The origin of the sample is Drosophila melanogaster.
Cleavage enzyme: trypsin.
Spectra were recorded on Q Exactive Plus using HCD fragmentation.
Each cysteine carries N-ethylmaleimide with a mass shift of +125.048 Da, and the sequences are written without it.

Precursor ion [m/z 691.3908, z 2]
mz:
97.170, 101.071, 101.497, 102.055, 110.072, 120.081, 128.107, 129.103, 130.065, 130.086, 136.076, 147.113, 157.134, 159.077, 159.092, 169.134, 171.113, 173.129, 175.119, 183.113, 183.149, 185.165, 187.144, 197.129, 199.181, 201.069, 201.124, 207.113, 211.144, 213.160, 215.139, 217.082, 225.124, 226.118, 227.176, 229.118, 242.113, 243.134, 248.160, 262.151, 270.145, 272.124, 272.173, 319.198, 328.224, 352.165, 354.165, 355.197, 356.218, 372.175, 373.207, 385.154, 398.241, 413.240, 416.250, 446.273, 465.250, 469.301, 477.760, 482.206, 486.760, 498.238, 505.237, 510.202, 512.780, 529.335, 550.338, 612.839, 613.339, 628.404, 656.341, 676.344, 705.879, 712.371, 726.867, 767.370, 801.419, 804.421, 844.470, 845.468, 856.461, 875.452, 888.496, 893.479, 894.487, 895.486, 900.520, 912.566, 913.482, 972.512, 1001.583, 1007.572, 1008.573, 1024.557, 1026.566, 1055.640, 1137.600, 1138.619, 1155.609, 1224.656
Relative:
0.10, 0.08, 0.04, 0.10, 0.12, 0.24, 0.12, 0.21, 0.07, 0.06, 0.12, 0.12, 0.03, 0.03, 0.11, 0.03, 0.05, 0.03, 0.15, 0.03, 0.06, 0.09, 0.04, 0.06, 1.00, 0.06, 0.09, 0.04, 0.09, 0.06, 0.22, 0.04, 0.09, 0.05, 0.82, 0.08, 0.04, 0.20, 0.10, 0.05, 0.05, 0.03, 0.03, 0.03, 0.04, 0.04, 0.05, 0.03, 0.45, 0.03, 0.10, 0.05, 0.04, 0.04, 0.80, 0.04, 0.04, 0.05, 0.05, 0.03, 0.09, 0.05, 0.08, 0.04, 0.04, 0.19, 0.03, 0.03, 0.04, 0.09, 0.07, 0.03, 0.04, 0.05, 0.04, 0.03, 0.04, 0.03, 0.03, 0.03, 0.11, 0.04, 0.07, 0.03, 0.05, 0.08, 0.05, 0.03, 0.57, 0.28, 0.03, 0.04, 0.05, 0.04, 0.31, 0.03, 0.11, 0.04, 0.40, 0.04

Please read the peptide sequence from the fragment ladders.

Precursor (2+) at m/z 691.3908: neutral mass 1380.767 Da.

In the y series, reading runs from the C-terminus and begins at water plus a proton (19.018):
y1 147.113: +128.095 = K
y2 248.160: +101.047 = T
y3 319.198: +71.038 = A
y4 416.250: +97.052 = P
y5 529.335: +113.085 = L/I
y6 628.404: +99.069 = V
y7 856.461: +228.057 = C(+125.05)
y8 913.482: +57.021 = G
y9 1026.566: +113.084 = L/I
y10 1155.609: +129.043 = E
Between the last y ion and the whole peptide (MH+): 226.17 = possibly L/I + L/I

Beginning at a proton (1.007), read the b ions from the N-terminus:
b2 227.176: +226.169 = possibly L/I + L/I
b3 356.218: +129.042 = E
b4 469.301: +113.083 = L/I

These steps get as far as [226.169]ELGCVLPATK, leaving the gaps open. Mass does not tell L from I, so L stands for either.

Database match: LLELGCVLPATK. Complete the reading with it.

226.169 = LL (calculated 226.168)
Total: 1380.769 Da calculated, 1380.767 Da from the precursor.

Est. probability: 99%
Peak identities:
102.055	E immonium
129.103	y1-H2O+
130.086	y1-NH3+
147.113	y1+
171.113	LG internal
183.149	LP-CO internal
185.165	VL-CO internal
199.181	a2+
211.144	LP internal
213.160	VL internal
215.139	LE-CO internal
225.124	LE-H2O internal
227.176	b2+
243.134	LE internal
248.160	y2+
270.145	PAT internal
319.198	y3+
328.224	a3+
356.218	b3+
385.154	GCV internal
398.241	y4-H2O+
413.240	LELG internal
416.250	y4+
469.301	b4+
498.238	LGCV internal
529.335	y5+
628.404	y6+
856.461	y7+
913.482	y8+
1026.566	y9+
1137.600	y10-H2O+
1155.609	y10+